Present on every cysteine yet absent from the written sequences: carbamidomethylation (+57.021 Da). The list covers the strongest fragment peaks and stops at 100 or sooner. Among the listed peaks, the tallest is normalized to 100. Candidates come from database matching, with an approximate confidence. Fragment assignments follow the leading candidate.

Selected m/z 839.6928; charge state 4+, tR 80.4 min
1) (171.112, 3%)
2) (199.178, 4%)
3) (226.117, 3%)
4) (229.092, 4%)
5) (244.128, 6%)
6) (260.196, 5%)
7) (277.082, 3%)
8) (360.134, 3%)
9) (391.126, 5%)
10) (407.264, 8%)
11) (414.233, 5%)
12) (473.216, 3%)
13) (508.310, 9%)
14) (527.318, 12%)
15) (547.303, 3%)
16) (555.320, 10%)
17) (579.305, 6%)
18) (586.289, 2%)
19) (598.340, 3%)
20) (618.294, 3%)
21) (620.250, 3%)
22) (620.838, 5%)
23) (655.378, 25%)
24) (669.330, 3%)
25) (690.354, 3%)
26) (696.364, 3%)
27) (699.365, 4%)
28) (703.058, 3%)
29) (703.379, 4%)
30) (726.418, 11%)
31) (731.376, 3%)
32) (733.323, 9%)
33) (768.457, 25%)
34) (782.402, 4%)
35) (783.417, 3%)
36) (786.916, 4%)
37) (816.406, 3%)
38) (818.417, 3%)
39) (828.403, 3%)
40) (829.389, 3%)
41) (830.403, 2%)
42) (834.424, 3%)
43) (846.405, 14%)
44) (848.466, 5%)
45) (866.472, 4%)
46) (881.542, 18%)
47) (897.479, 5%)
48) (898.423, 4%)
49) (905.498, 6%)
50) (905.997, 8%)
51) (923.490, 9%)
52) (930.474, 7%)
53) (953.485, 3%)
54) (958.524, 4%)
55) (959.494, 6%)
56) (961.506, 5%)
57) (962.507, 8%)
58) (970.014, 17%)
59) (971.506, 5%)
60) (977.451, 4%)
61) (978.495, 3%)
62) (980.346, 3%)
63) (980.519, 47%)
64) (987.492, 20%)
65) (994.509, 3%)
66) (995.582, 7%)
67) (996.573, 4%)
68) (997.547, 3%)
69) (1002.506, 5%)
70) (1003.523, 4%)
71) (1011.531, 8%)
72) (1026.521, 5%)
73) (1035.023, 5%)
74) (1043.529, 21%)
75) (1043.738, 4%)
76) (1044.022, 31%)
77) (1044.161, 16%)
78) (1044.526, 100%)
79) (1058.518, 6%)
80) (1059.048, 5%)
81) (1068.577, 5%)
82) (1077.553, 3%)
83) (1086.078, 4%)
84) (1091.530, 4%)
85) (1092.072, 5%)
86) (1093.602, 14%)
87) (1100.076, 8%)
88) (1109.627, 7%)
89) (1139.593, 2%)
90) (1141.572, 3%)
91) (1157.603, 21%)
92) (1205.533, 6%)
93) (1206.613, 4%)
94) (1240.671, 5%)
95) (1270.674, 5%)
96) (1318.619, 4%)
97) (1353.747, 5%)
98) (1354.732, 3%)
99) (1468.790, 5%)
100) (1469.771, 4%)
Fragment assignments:
b2+: 171.112
internal NN: 229.092
internal DK: 244.128
y2+: 260.196
internal EM(+15.99): 277.082
internal NNM: 360.134
internal NEM(+15.99): 391.126
y3+: 407.264
b4+: 414.233
internal INNM: 473.216
y4+: 508.310
b5+: 527.318
y11-CH4SO++: 547.303
b10++: 555.320
y11++: 579.305
b11++: 620.838
b6+: 655.378
y6+: 726.418
b7+: 768.457
b15++: 848.466
y8-CH4SO+: 866.472
b8+: 881.542
b16++: 905.498
b16++ 13C: 905.997
y9-CH4SO+: 923.490
y8+: 930.474
b17-NH3++: 961.506
b17++: 970.014
y10-CH4SO+: 980.519
y9+: 987.492
b9+: 995.582
y10-H2O+: 1026.521
b18-NH3++: 1035.023
b18++: 1043.529
b18++ 13C: 1044.022
y10+: 1044.526
y11-CH4SO+: 1093.602
b19++: 1100.076
b10+: 1109.627
y11-H2O+: 1139.593
y11+: 1157.603
b11+: 1240.671
y12+: 1270.674
b12+: 1353.747
b13+: 1468.790
First choice: VADKIQLINNMLDKVNEM(+15.99)IIGGGM(+15.99)AFTFLK - very high
Elemental formula: C149H247N37O44S3 | Intensity explained: 69% | Cleavages seen: 23 of 29 | Protein match: Phosphoglycerate kinase 1 (Pgk1, P09411) | Neutral mass: 3354.742 Da

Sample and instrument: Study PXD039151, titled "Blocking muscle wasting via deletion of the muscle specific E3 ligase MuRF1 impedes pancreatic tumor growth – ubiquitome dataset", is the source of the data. The biological material was derived from Mus musculus. Experimental condition: material: tibialis anterior muscle (pooled); extract: diGly (K-ε-GG) ubiquitin remnant peptide enrichment. Proteins were subjected to digestion with trypsin. Setup: Orbitrap Fusion Lumos, HCD.